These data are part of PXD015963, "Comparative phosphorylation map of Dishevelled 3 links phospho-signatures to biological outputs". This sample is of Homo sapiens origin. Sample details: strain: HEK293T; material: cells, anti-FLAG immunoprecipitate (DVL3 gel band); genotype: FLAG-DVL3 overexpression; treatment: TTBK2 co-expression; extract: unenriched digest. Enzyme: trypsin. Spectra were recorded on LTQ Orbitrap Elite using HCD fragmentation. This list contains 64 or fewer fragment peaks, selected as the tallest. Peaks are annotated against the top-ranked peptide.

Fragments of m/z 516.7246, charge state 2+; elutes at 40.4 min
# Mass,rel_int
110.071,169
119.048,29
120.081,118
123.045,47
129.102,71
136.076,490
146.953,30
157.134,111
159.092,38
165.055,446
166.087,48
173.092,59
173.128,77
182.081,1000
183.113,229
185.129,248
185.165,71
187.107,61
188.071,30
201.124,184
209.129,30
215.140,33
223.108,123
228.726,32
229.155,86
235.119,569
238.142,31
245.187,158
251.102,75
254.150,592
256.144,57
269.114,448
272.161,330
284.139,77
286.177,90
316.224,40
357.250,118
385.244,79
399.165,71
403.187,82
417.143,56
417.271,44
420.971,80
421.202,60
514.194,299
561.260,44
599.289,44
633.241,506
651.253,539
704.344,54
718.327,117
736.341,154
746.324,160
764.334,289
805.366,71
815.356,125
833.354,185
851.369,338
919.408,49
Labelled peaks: 182.08 = y1; 269.11 = y2; 235.12 = b2; 421.20 = b3; 651.25 = b5; 764.33 = b6; 851.37 = b7; 251.10 = y2-H2O; 403.19 = b3-H2O; 633.24 = b5-H2O; 746.32 = b6-H2O; 833.35 = b7-H2O; 736.34 = a6; 173.13 = int IS-CO; 183.11 = int IS-H2O; 201.12 = int IS; 256.14 = int PW-CO; 284.14 = int PW; 399.17 = int PWD; 417.14 = int WDD; 514.19 = int PWDD; 110.07 = Imm-H; 136.08 = Imm-Y; 159.09 = Imm-W
Candidate: HPWDDISY
Est. probability: 98%
Alternative assignments: -
Theoretical neutral mass: 1031.4349 Da
Bonds covered: 5 of 7
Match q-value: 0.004
From protein: ATP-citrate synthase (ACLY, P53396)
Species: Homo sapiens
Observed mass: 1031.435 Da
Residues the ladder does not order: H1-P2